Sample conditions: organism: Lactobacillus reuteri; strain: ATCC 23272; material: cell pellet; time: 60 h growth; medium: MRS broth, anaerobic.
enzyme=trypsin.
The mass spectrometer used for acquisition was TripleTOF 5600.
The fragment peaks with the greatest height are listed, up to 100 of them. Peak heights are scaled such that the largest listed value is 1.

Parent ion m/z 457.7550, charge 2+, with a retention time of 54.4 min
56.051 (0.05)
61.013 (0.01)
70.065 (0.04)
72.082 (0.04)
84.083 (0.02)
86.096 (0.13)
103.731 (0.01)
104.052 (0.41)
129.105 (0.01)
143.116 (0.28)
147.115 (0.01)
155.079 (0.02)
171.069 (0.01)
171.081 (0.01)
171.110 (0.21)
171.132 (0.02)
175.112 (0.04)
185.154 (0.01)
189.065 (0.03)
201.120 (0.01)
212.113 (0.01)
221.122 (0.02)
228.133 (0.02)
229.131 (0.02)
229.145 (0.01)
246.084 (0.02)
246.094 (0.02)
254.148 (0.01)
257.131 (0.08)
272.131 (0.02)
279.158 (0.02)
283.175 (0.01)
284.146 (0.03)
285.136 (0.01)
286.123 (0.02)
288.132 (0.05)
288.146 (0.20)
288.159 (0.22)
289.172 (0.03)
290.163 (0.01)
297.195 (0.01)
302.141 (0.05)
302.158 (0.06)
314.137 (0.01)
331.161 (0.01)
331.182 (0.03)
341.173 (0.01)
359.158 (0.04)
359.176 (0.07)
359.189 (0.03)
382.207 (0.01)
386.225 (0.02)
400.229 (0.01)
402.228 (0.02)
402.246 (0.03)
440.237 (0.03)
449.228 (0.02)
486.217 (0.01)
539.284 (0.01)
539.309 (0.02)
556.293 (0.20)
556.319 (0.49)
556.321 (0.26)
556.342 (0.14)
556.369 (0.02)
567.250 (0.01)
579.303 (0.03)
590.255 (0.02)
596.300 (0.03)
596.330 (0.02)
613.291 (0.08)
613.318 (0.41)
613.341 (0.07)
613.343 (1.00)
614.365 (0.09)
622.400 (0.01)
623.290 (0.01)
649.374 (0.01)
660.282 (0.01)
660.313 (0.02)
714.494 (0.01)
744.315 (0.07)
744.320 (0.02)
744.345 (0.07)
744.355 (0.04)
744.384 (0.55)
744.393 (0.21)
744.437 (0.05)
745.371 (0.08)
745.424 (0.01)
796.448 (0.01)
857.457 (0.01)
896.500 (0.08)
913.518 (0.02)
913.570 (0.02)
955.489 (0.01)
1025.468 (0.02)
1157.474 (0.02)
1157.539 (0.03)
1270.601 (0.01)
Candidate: GLMGPGINR
Match confidence: confident, 99%
Formula: C38H67N13O11S
Precursor mass error: +16.5 ppm
Share of listed intensity explained: 34%
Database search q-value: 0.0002
From protein: Phosphoglucomutase (Lreu_0380, A5VIH5)
Location: 50-58
Protein's organism: Limosilactobacillus reuteri
Residues whose order the peaks leave open: P5-G6
Identified fragments: 175.11 [y1]; 289.17 [y2]; 402.25 [y3]; 556.32 [y5]; 613.34 [y6]; 744.38 [y7]; 857.46 [y8]; 171.11 [b2]; 302.16 [b3]; 359.18 [b4]; 272.13 [y2-NH3]; 539.28 [y5-NH3]; 596.30 [y6-NH3]; 284.15 [b3-H2O]; 341.17 [b4-H2O]; 143.12 [a2]; 331.18 [a4]; 449.23 [parent-NH3^2]; 286.12 [MGP internal]; 382.21 [PGIN internal]; 70.07 [imm. P]; 86.10 [imm. L/I]; 104.05 [imm. M]